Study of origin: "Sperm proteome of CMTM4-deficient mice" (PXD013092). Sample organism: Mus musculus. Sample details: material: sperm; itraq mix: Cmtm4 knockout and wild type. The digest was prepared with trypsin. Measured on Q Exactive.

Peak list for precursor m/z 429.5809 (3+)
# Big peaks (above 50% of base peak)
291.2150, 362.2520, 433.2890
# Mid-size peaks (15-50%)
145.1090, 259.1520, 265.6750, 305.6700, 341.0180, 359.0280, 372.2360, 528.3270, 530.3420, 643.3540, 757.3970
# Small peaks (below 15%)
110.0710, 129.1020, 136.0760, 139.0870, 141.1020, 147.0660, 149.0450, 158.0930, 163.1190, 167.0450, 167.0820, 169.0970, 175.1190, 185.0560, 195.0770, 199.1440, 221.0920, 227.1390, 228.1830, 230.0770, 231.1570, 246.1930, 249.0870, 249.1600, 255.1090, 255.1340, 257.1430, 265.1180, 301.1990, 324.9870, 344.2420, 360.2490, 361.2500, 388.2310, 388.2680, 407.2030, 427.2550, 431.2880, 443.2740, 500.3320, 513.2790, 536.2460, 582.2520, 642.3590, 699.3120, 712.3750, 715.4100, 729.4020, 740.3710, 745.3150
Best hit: (+144.10)-NIGVDNPAAK(+144.10), probability 0.99
PTMs: an iTRAQ 4-plex tag on the N-terminus and an iTRAQ 4-plex tag on K10 | Elemental formula: C50[13C]6H95N15[15N]2O17 | Calculated mass: 1285.7234 Da | Explained intensity: 66% | Bonds covered: 8 of 9 | Source protein: T-complex protein 1 subunit beta (Cct2, P80314) | Species: Mus musculus
Explained peaks: {"141.1020": "internal PA-CO", "145.1090": "tag ion", "169.0970": "internal PA", "230.0770": "internal DN", "231.1570": "a1", "259.1520": "b1", "265.6750": "y4 2+", "291.2150": "y1", "344.2420": "a2", "362.2520": "y2", "372.2360": "b2", "433.2890": "y3", "500.3320": "a4", "528.3270": "b4", "530.3420": "y4", "643.3540": "b5", "729.4020": "a6", "740.3710": "b6-NH3", "757.3970": "b6"}